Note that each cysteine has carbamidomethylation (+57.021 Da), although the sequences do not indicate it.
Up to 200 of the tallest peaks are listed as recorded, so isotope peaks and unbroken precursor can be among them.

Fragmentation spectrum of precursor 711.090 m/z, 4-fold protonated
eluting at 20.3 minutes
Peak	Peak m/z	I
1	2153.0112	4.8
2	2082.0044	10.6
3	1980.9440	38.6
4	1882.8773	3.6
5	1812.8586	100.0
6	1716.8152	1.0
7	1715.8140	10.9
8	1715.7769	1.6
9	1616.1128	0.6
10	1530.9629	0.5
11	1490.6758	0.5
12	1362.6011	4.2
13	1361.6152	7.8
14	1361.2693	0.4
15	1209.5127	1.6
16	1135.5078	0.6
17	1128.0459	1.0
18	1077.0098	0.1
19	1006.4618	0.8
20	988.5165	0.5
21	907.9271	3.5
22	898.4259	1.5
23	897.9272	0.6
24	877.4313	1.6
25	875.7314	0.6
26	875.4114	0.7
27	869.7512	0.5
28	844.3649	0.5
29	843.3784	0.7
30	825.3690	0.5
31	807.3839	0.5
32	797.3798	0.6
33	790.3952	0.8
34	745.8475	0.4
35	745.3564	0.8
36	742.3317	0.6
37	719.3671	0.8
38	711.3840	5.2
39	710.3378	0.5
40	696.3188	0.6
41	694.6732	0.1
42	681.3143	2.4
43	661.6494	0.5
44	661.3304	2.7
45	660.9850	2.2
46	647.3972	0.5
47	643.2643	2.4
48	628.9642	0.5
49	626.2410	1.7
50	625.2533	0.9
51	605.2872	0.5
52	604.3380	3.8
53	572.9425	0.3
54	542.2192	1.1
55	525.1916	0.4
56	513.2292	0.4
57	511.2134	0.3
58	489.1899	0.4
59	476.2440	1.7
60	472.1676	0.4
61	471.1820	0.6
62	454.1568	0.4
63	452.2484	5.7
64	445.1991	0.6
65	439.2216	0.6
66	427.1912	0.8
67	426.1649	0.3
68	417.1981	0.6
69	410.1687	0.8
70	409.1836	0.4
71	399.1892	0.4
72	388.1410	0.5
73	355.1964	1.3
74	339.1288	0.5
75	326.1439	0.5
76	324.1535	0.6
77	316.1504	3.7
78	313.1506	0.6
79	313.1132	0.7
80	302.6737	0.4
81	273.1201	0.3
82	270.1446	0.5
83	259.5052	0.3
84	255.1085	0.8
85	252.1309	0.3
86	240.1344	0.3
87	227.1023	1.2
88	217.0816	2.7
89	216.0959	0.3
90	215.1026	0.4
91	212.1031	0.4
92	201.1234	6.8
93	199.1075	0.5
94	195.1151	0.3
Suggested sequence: TVDTNGTATPAPPEKPEEESADKTAER (confidence 90%)
PTMs: none | Molecular formula: C117H189N33O49 | Monoisotopic mass: 2840.3312 Da | Matched intensity: 82% | Bond coverage: 17 of 26 | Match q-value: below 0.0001 | Source protein: Protein HIR (SMACR_07126, A0A8S8ZRG7) | Taxon: Sordaria macrospora | Measured neutral mass: 2840.331 Da
What each peak is: 199.1075 [internal TP]; 201.1234 [b2]; 215.1026 [internal VD]; 216.0959 [internal TN]; 217.0816 [internal DT]; 227.1023 [internal PE]; 255.1085 [internal TNG-H2O]; 270.1446 [internal ATP]; 273.1201 [internal TNG]; 302.6737 [y5^2]; 316.1504 [b3]; 324.1535 [internal PPE]; 355.1964 [internal PEK]; 399.1892 [b4-H2O]; 417.1981 [b4]; 439.2216 [y8^2]; 452.2484 [internal PPEK]; 476.2440 [y4]; 513.2292 [b5-H2O]; 604.3380 [y5]; 660.9850 [y18^3]; 681.3143 [y12^2]; 694.6732 [y19^3]; 710.3378 [internal PEKPEE]; 719.3671 [y6]; 742.3317 [b8-H2O]; 745.3564 [y13^2]; 790.3952 [y7]; 843.3784 [b9-H2O]; 844.3649 [b9-NH3]; 877.4313 [y8]; 897.9272 [y16-H2O^2]; 898.4259 [y16-NH3^2]; 1006.4618 [y9]; 1077.0098 [y20^2]; 1135.5078 [y10]; 1361.6152 [y12]; 1715.8140 [y15]; 1716.8152 [y15 M+1]; 1812.8586 [y16]; 1980.9440 [y18]; 2082.0044 [y19]; 2153.0112 [y20]

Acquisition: Sample from Sordaria macrospora. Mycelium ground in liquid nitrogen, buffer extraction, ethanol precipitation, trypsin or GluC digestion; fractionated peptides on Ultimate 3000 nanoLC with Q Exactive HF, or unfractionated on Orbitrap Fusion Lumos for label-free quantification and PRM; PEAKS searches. Conditions of this sample: strain: R19027 (wild type); genotype: wild type; genome: PRJNA391581; material: mycelium; time: 7 days; medium: BMM liquid medium; method: trypsin digestion, pH 8. Proteins were cut into peptides with trypsin.